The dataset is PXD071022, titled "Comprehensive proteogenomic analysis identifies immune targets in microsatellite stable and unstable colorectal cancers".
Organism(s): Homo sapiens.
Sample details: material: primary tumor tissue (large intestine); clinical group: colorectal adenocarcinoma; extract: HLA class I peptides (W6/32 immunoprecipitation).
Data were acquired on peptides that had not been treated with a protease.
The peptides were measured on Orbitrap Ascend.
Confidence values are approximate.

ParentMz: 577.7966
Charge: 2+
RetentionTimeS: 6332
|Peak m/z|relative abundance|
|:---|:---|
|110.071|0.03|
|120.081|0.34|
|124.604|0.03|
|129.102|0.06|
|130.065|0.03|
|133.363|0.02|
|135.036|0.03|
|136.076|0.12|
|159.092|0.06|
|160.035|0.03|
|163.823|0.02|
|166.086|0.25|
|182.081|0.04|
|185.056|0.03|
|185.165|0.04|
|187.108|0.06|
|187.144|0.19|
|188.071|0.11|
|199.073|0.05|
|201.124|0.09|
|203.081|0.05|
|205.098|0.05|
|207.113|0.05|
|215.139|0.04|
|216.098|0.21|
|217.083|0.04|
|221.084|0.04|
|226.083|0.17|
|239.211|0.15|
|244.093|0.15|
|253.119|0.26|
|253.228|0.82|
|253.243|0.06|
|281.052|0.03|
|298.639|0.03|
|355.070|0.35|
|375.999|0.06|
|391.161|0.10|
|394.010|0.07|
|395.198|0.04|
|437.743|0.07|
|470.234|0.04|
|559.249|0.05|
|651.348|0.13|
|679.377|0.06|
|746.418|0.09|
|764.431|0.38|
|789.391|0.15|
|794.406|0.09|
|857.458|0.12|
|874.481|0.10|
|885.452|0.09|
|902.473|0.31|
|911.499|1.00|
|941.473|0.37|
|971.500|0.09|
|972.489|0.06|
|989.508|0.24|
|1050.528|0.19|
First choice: NEFLRELSF [0.99]
Mods: none
Theoretical neutral mass: 1153.5768 Da
Bond coverage: 6 of 8
Protein: Protein disulfide-isomerase A6 (PDIA6, Q15084)
Organism: Homo sapiens
Observed mass: 1153.579 Da
Ions assigned: 166.09 y1 | 253.12 y2 | 651.35 y5 | 764.43 y6 | 911.50 y7 | 244.09 b2 | 391.16 b3 | 789.39 b6 | 395.20 b6++ | 902.47 b7 | 989.51 b8 | 746.42 y6-H2O | 226.08 b2-H2O | 885.45 b7-NH3 | 971.50 b8-H2O | 972.49 b8-NH3 | 216.10 a2 | 874.48 a7 | 201.12 int(LS) | 120.08 immonium F